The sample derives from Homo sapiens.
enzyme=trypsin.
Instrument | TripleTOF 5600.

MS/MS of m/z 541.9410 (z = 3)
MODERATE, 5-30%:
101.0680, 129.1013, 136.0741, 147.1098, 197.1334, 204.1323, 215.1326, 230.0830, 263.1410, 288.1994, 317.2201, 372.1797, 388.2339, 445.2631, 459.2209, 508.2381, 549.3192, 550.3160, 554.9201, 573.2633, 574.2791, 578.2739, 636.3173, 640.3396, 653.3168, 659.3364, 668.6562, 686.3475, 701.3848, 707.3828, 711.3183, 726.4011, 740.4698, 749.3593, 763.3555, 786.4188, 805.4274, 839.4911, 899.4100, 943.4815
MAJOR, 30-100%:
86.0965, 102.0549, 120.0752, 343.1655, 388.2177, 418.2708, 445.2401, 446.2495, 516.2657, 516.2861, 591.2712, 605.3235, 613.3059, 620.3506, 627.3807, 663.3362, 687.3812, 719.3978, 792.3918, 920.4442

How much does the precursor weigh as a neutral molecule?
Computed: 1622.801 Da. Method: (m/z − 1.00728) × 3.

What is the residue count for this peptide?
Number of residues: 15.

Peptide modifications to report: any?
The answer is no.

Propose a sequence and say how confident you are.
ELFSNLQEFAGPSGK 0.99

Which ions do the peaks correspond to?
516.2861 y6; 792.3918 y8; 86.0965 immonium L/I; 920.4442 y9; 591.2712 b5; 663.3362 y7; 388.2177 y4; 102.0549 a1; 445.2401 y5; 573.2633 b5-H2O; 129.1013 y1-H2O; 204.1323 y2; 686.3475 b6-H2O; 459.2209 b4-H2O